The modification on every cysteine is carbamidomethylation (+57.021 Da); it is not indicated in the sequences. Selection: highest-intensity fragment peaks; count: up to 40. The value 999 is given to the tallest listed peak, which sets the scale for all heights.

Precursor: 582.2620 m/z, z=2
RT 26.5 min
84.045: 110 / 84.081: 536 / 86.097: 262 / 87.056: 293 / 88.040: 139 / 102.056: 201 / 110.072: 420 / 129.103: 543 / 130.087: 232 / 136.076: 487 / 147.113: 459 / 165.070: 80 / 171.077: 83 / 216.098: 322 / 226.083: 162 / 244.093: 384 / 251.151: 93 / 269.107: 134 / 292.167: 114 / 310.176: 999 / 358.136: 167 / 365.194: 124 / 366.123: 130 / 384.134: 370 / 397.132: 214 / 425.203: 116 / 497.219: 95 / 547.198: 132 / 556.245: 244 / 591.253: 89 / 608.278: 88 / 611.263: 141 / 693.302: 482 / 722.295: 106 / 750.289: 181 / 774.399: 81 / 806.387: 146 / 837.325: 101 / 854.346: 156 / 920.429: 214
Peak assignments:
m/z 147.11: y1
m/z 310.18: y2
m/z 425.20: y3
m/z 556.25: y4
m/z 693.30: y5
m/z 806.39: y6
m/z 920.43: y7
m/z 244.09: b2
m/z 358.14: b3
m/z 608.28: b5
m/z 854.35: b7
m/z 129.10: y1-18
m/z 130.09: y1-17
m/z 292.17: y2-18
m/z 226.08: b2-18
m/z 591.25: b5-17
m/z 722.30: b6-17
m/z 837.33: b7-17
m/z 87.06: a1
m/z 216.10: a2
m/z 251.15: int LH
m/z 269.11: int HM
m/z 365.19: int NLH
m/z 384.13: int HMD
m/z 497.22: int LHMD
m/z 547.20: int HMDY
m/z 84.05: imm E-18
m/z 84.08: imm K-17
m/z 86.10: imm L/I
m/z 88.04: imm D
m/z 102.06: imm E
m/z 110.07: imm H
m/z 136.08: imm Y
Sequences that fit:
1. NENLHMDYK | very strong
Mods: none
Calculated mass: 1162.5077 Da
Precursor error: +1.5 ppm

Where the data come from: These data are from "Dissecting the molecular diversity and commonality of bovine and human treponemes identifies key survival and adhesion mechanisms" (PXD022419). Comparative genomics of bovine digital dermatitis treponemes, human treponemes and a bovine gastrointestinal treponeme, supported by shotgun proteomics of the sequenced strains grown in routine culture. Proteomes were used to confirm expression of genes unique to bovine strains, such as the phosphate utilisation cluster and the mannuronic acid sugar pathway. Peptides were generated by digestion with trypsin. Source instrument: Q Exactive.